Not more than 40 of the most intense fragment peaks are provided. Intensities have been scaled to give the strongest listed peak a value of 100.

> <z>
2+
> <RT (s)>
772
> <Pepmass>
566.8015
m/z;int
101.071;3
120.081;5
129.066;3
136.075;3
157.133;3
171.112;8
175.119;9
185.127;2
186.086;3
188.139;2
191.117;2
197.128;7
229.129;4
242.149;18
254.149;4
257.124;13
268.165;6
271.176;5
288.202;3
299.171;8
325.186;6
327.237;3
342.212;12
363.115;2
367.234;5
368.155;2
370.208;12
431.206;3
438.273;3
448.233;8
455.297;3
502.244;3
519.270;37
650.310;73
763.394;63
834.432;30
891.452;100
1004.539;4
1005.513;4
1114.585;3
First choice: GALGALMAC[Carbamidomethyl]LR
Match probability: 99%
Mods: carbamidomethylation on C9
Monoisotopic mass: 1131.5893 Da
Precursor error: -0.7 ppm
Bonds covered: 9 of 10
Residues whose order the peaks leave open: G1-A2
Peaks accounted for: y1 = 175.12; y2 = 288.20; y3 = 448.23; y4 = 519.27; y5 = 650.31; y6 = 763.39; y7 = 834.43; y8 = 891.45; y9 = 1004.54; b2 = 129.07; b3 = 242.15; b4 = 299.17; b5 = 370.21; y2-NH3 = 271.18; y3-NH3 = 431.21; y4-NH3 = 502.24; a2 = 101.07; a5 = 342.21; internal-AL-CO = 157.13; internal-LG = 171.11; internal-AL = 185.13; internal-MAC[Carbamidomethyl] = 363.12

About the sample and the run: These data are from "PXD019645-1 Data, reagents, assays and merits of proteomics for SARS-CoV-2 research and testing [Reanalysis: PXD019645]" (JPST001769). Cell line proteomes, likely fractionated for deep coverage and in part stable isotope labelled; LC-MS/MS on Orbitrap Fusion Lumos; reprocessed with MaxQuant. Proteins were digested with trypsin. The data come from Orbitrap Fusion Lumos.